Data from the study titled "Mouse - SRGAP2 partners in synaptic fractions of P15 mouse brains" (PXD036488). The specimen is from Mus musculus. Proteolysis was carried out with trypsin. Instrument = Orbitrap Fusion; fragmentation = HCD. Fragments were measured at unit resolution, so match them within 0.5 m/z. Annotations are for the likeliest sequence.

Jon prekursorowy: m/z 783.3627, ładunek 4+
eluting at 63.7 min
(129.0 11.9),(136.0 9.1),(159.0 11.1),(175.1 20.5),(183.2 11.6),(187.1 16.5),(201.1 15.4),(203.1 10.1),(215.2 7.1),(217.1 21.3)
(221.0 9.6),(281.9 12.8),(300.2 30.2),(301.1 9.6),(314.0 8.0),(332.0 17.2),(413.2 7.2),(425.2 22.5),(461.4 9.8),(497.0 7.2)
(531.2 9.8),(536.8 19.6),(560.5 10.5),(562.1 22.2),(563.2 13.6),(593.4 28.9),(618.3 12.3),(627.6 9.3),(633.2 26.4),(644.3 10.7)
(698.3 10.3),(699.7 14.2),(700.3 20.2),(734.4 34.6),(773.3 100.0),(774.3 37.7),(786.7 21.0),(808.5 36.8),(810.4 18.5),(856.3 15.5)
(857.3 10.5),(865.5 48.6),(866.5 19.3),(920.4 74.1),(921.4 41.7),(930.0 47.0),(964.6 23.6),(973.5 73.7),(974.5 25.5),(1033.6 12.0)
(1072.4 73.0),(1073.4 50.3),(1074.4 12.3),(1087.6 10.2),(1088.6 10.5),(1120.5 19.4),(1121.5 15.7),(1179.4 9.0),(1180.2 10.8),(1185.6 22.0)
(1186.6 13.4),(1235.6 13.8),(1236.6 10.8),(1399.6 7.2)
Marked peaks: 425.2 y3, 562.1 y4, 633.2 y5, 734.4 y6, 920.4 y7, 1033.6 y8, 1120.5 y9, 1235.6 y10, 618.3 y10(2+), 865.5 y14(2+), 930.0 y15(2+), 973.5 y16(2+), 1087.6 y18(2+), 1179.4 y20(2+), 786.7 y20(3+), 531.2 b5, 644.3 b6, 773.3 b7, 1072.4 b10, 536.8 b10(2+), 1185.6 b11, 593.4 b11(2+), 856.3 y14-H2O(2+), 175.1 y1 or b2, 136.0 imm. Y, 159.0 imm. W, 774.3 b7 iso1, 921.4 y7 iso1, 1073.4 b10 iso1, 1121.5 y9 iso1, 1186.6 b11 iso1, 1236.6 y10 iso1
Proposed peptide: SSLSRLEPSDLSEDSEYDSIWTAHSYR
Conf.: 99%
PTMs: none; Monoisotopic mass: 3129.4163 Da; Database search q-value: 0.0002; From protein: Rho guanine nucleotide exchange factor 7 (Arhgef7, Q9ES28); Protein's organism: Mus musculus; Neutral mass: 3129.422 Da; Order taken from the database: S1-R5, P8-S9, D14-Y17, S25-R27